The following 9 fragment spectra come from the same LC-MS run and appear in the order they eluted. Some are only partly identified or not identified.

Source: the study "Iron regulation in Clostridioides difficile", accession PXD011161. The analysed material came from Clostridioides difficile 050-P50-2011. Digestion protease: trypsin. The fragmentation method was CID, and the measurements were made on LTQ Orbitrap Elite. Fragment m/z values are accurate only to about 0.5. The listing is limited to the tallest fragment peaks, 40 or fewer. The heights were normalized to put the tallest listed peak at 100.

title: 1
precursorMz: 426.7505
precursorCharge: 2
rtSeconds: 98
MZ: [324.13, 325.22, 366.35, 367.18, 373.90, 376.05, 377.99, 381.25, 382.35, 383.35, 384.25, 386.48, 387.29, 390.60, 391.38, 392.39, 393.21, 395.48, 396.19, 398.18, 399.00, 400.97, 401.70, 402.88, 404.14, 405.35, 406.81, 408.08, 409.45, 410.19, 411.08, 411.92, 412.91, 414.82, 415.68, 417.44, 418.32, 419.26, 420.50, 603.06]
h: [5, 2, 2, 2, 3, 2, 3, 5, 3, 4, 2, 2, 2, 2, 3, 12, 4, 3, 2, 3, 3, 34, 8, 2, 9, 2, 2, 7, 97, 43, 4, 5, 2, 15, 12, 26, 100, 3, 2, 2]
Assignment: no peptide assigned
Measured neutral mass: 851.486 Da

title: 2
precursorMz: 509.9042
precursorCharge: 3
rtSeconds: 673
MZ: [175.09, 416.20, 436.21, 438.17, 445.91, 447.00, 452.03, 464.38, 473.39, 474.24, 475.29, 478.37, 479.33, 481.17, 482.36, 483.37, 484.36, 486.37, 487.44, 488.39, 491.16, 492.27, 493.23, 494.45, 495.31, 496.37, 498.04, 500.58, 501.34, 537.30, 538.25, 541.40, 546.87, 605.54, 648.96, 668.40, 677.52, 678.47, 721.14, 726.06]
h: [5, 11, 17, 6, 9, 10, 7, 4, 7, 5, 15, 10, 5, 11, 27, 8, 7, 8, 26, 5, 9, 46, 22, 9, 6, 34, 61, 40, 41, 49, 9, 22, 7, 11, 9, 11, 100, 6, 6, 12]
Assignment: unknown
Measured neutral mass: 1526.691 Da

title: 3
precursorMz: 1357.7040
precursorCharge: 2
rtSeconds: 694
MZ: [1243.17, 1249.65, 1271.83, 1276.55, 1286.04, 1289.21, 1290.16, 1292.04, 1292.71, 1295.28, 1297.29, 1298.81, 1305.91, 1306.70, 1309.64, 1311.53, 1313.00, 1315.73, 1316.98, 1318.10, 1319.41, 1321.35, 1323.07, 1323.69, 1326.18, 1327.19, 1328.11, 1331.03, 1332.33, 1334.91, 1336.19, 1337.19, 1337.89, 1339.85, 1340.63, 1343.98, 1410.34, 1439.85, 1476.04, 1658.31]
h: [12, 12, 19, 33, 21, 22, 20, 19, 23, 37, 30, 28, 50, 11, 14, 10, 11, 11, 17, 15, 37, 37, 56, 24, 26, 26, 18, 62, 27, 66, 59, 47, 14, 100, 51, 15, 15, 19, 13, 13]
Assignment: no confident match
Measured neutral mass: 2713.393 Da

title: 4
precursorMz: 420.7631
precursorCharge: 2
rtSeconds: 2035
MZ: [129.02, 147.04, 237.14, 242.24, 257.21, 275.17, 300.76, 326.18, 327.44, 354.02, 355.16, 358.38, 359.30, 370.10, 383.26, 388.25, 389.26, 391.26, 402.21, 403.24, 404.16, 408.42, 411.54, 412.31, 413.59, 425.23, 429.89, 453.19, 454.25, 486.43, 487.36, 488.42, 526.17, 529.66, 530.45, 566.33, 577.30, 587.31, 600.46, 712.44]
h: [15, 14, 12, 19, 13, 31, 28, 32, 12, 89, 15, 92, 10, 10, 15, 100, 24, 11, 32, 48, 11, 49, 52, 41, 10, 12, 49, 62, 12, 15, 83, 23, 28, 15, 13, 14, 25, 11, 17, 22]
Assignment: [Gln->pyro-Glu]-QEIVLKK [0.95]
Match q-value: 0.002
Measured neutral mass: 839.512 Da
Residues the ladder does not order: Q1-E2
Annotated peaks:
mz,ion
388.25,y3
354.02,b3
487.36,y4
453.19,b4
411.54,p-H2O^2
326.18,a3
275.17,y2
300.76,y5^2
389.26,y3 isotope
488.42,y4 isotope
712.44,y6-NH3
600.46,y5
355.16,b3 isotope
129.02,y1-H2O
566.33,b5
147.04,y1
257.21,y2-H2O
425.23,a4
454.25,b4 isotope

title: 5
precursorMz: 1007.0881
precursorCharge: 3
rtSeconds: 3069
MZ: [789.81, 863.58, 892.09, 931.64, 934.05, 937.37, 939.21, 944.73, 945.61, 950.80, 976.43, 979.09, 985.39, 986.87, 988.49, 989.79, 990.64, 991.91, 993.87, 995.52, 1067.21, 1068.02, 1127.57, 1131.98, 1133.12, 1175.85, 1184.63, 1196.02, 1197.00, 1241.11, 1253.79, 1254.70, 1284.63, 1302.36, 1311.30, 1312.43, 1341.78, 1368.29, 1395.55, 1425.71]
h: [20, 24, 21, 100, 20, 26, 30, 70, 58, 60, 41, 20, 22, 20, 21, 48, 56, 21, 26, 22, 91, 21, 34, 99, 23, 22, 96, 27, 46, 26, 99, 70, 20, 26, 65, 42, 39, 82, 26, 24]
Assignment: GLNNDDEEDEYFEEENSDGVDDKTIK [0.90]
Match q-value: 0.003
Measured neutral mass: 3018.242 Da
Residues the ladder does not order: G1-N3, D9-Y11, E13-S17, D18-K26
Annotated peaks:
mz,ion
1131.98,y19^2
1253.79,y21^2
1067.21,y18^2
1368.29,y23^2
1311.30,y22^2
990.64,y9
1196.02,y20^2
863.58,y15^2
985.39,b9-NH3
789.81,y14^2

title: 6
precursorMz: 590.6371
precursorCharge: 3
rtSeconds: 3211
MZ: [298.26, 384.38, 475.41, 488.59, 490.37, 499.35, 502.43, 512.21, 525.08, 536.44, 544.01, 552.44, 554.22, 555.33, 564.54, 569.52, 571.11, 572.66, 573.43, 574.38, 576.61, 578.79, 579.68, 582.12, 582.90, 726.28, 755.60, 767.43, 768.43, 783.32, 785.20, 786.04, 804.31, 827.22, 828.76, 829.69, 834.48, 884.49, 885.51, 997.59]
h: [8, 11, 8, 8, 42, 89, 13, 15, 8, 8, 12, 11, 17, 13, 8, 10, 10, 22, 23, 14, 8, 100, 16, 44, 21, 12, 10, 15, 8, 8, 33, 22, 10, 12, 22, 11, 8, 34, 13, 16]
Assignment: unknown
Measured neutral mass: 1768.889 Da

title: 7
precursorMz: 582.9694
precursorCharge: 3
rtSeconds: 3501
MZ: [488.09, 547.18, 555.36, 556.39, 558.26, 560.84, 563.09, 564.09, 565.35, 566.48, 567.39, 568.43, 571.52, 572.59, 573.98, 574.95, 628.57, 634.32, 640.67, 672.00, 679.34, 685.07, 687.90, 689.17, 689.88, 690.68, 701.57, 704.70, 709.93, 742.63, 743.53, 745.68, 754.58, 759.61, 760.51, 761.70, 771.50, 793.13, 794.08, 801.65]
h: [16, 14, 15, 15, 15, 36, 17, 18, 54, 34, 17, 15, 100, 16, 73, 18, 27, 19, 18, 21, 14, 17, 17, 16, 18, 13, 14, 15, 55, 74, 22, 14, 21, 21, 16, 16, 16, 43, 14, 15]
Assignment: unassigned
Measured neutral mass: 1745.886 Da

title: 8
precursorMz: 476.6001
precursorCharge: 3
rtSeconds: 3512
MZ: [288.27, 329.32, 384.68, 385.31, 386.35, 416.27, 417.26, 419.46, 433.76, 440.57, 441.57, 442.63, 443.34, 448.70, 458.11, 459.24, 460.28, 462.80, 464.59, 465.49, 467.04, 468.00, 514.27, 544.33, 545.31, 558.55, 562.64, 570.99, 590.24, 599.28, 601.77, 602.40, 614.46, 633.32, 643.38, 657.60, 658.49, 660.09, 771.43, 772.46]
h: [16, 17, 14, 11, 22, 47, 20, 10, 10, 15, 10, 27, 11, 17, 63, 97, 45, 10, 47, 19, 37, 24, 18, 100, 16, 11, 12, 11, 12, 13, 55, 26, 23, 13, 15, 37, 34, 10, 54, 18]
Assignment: none found
Measured neutral mass: 1426.778 Da

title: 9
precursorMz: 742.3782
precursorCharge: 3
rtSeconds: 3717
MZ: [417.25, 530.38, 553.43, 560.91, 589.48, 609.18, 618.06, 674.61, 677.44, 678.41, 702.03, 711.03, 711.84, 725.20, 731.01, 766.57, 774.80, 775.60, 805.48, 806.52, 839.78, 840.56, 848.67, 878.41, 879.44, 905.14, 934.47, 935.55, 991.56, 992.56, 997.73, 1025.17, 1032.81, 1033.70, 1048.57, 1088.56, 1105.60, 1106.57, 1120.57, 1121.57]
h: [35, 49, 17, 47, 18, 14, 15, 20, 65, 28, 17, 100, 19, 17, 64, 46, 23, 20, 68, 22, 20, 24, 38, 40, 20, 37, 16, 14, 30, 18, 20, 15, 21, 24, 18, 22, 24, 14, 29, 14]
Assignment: unassigned
Measured neutral mass: 2224.113 Da